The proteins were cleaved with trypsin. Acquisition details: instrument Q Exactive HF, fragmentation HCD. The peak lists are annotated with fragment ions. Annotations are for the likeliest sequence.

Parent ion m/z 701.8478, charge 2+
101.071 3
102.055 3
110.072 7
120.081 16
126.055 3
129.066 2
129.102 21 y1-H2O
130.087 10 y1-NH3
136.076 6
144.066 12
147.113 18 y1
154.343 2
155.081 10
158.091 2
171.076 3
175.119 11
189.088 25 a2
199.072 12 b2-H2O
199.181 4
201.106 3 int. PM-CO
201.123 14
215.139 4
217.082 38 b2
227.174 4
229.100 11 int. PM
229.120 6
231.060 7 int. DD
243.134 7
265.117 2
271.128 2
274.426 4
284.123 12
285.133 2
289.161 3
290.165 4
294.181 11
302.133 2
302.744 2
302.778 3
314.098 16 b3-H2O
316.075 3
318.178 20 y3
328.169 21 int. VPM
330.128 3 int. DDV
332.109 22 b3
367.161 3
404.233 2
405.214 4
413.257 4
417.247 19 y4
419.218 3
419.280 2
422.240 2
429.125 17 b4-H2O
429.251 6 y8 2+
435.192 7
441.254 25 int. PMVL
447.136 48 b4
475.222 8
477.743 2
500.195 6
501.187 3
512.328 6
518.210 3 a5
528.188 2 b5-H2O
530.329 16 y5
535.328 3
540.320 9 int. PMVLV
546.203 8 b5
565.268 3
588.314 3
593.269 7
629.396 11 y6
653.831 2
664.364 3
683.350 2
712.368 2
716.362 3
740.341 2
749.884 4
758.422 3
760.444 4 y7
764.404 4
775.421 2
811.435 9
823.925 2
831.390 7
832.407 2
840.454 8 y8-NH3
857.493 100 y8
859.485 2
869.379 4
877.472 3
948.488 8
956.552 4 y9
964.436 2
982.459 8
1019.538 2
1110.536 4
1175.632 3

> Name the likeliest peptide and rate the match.
DTDDVPMVLVGNK, confident, 99%

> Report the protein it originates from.
Ras-related protein Rap1 (Rap1, P08645), residues 105 to 117.

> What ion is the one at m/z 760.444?
You are looking at y7 at m/z 760.444, which corresponds to the last 7 residues (MVLVGNK), charge 1+.

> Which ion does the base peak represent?
m/z 857.493 = y8; the last 8 residues (PMVLVGNK), charge 1+.

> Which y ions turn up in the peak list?
y1, y3, y4, y5, y6, y7, y8 and y9.